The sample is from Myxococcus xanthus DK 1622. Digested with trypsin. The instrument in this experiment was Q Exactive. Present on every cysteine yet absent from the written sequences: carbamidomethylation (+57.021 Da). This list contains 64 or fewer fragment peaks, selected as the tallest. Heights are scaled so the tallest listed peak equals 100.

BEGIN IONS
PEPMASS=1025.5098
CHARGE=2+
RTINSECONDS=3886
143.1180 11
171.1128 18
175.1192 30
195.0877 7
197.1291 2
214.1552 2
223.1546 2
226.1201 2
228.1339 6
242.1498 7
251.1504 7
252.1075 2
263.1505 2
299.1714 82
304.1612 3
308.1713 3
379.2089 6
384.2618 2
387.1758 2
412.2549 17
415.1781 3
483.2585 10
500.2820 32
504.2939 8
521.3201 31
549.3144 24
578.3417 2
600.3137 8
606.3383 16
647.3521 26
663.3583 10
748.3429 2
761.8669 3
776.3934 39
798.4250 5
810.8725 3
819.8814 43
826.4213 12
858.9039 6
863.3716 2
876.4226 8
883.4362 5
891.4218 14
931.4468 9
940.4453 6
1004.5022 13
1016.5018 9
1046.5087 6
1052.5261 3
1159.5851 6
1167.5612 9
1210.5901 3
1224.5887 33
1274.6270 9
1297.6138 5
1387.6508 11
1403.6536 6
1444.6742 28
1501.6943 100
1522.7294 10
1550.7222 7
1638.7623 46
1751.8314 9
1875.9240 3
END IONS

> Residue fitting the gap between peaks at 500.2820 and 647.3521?
The difference is 147.0701, which corresponds to phenylalanine (F), residue mass 147.0684.

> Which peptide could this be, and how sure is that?
AVQLHGGYGYIDEFPVER
Match probability: 0.99
Close rivals: none

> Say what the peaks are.
143.1180 -> a2, 171.1128 -> b2, 175.1192 -> y1, 195.0877 -> internal HG, 197.1291 -> internal PV, 214.1552 -> internal QL-CO, 223.1546 -> internal LH-CO, 228.1339 -> internal VQ, 242.1498 -> internal QL, 251.1504 -> internal LH, 252.1075 -> internal HGG, 299.1714 -> b3, 304.1612 -> y2, 308.1713 -> internal LHG, 379.2089 -> internal QLH, 384.2618 -> a4, 412.2549 -> b4, 483.2585 -> y4-NH3, 500.2820 -> y4, 521.3201 -> a5, 549.3144 -> b5, 578.3417 -> a6, 606.3383 -> b6, 647.3521 -> y5, 663.3583 -> b7, 776.3934 -> y6, 798.4250 -> a8, 810.8725 -> y14-H2O^2+, 819.8814 -> y14^2+, 826.4213 -> b8, 876.4226 -> y15^2+, 883.4362 -> b9, 891.4218 -> y7, 931.4468 -> y16-H2O^2+, 940.4453 -> y16^2+, 1004.5022 -> y8, 1016.5018 -> precursor-H2O^2+, 1046.5087 -> b10, 1159.5851 -> b11, 1167.5612 -> y9, 1224.5887 -> y10, 1274.6270 -> b12, 1387.6508 -> y11, 1403.6536 -> b13, 1444.6742 -> y12, 1501.6943 -> y13, 1522.7294 -> a14, 1550.7222 -> b14, 1638.7623 -> y14, 1751.8314 -> y15

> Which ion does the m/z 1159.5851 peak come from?
What appears at m/z 1159.5851 is b11, namely the first 11 residues (AVQLHGGYGYI), charge 1+.

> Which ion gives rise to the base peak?
The peak at m/z 1501.6943 is y13: the last 13 residues (GGYGYIDEFPVER), charge 1+.